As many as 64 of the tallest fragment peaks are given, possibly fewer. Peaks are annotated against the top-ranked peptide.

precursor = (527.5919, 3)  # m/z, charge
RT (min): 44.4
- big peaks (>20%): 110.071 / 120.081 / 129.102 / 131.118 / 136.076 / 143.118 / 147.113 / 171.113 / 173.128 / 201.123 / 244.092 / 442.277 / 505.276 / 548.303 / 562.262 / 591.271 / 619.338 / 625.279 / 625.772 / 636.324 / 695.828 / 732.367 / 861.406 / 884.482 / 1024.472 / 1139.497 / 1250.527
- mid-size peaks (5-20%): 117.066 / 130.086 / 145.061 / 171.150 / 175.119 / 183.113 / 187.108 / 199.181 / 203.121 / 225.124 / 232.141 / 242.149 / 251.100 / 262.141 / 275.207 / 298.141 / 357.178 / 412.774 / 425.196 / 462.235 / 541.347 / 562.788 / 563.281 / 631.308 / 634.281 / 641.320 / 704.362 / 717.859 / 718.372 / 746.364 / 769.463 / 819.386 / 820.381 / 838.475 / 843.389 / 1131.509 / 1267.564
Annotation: y(1) +K at 147.113 | y(2) +D at 262.141 | y(4) +HY at 562.262 | y(6) +GL at 732.367 | y(7) +E at 861.406 | y(8) +Y at 1024.472 | y(9) +D at 1139.497 | y(10) +Q at 1267.564 | y(10)++ at 634.281 | b(2) +IS at 201.123 | y(1)-H2O at 129.102 | y(1)-NH3 at 130.086 | y(7)-H2O at 843.389 | y(10)-NH3 at 1250.527 | y(10)-H2O++ at 625.279 | y(10)-NH3++ at 625.772 | b(2)-H2O at 183.113 | a(2) at 173.128 | internal-GL-CO at 143.118 | internal-GL at 171.113 | internal-LQ at 242.149 | internal-QD at 244.092 | internal-LQD at 357.178 | immonium H at 110.071 | immonium Y at 136.076
Shortlist:
- ISLQDYEGLHYDK (0.99)
Modified residues: none
Molecular formula: C71H105N17O24
Calculated monoisotopic mass: 1579.7518 Da
Error: +1.3 ppm
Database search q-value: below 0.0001
Precursor neutral mass: 1579.754 Da
Order not shown by the fragments: I1-S2, G8-L9, H10-Y11

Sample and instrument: Organisms in this study: Homo sapiens and Mus musculus. Sample details: strain: C57BL/6; material: cerebellum; genotype: Sacs knockout; extract: whole tissue lysate (8 M urea); method: Orbitrap Exploris 480. Proteins were cut into peptides with trypsin. Spectra were acquired by HCD fragmentation.